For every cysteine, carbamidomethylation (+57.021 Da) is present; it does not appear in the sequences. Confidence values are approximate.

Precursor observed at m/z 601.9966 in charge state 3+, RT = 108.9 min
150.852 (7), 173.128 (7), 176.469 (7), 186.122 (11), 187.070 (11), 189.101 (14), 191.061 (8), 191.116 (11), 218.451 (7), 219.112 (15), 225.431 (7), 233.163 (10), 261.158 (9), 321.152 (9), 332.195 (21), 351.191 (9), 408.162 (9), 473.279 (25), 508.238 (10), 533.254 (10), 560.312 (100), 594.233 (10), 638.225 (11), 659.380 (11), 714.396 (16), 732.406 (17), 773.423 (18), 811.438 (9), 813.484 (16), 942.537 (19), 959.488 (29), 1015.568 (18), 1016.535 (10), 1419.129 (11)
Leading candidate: FALITWIGENVSGLQR
Probability: 0.99
Modifications: none
Chemical formula: C83H130N22O23
Theoretical neutral mass: 1802.9679 Da
Precursor mass error: +0.0 ppm
Matched intensity: 54%
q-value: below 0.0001
Protein match: Coactosin-like protein (COTL1, Q14019)
Species: Homo sapiens
Matched peaks:
187.070  internal GE
191.116  a2
219.112  b2
332.195  b3
473.279  y4
560.312  y5
659.380  y6
714.396  b6-H2O
732.406  b6
773.423  y7
959.488  y9

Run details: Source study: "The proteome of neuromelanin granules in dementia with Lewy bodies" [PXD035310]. Species sampled: Homo sapiens. Protease used: trypsin. Fragmentation by HCD; spectra measured on Orbitrap Fusion Lumos.